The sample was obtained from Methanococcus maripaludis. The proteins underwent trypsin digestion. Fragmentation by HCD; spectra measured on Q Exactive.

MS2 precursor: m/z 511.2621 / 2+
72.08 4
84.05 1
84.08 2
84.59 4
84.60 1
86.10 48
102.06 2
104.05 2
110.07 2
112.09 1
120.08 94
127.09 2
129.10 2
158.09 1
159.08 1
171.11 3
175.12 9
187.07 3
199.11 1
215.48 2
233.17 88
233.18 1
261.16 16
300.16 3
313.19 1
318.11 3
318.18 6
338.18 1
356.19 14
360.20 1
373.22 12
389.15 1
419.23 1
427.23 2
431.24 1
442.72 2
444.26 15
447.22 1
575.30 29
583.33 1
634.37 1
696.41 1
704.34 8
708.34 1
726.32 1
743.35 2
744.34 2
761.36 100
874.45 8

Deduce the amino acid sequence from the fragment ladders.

From precursor m/z 511.2621 and charge 2+, the neutral mass comes to 1020.510 Da.

The y series goes from the C-terminus, and its starting value is water plus a proton (19.018):
y1 175.12: +156.10 = R
y3 373.22: +198.10 = a gap, perhaps P + T
y4 444.26: +71.04 = A
y5 575.30: +131.04 = M
y6 704.34: +129.04 = E
y7 761.36: +57.02 = G
y8 874.45: +113.09 = L/I
Last y ion to whole peptide (MH+): 147.07 = F

The b series goes from the N-terminus, and its starting value is a proton (1.007):
b2 261.16: +260.15 = a gap, perhaps F + L/I
b3 318.18: +57.02 = G
b4 447.22: +129.04 = E

The steps fix FLGEMA(198.10 Da)R, where a mass stands for residues that they leave open. Any L could be I.

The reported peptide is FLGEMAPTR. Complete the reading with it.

The gap of 198.10 is PT, calculated 198.100.
Calculated mass 1020.506 Da; observed 1020.510 Da.

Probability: 99%
Peak identities:
mz,ion
175.12,y1
373.22,y3
444.26,y4
575.30,y5
704.34,y6
761.36,y7
874.45,y8
261.16,b2
318.18,b3
447.22,b4
158.09,y1-17
356.19,y3-17
427.23,y4-17
743.35,y7-18
744.34,y7-17
233.17,a2
419.23,a4
159.08,int(GE-28)
171.11,int(LG)
187.07,int(GE)
199.11,int(PT)
300.16,int(LGE)
318.11,int(GEM)
389.15,int(GEMA)
84.05,imm E-18
86.10,imm L/I
102.06,imm E
104.05,imm M
112.09,imm R-17
120.08,imm F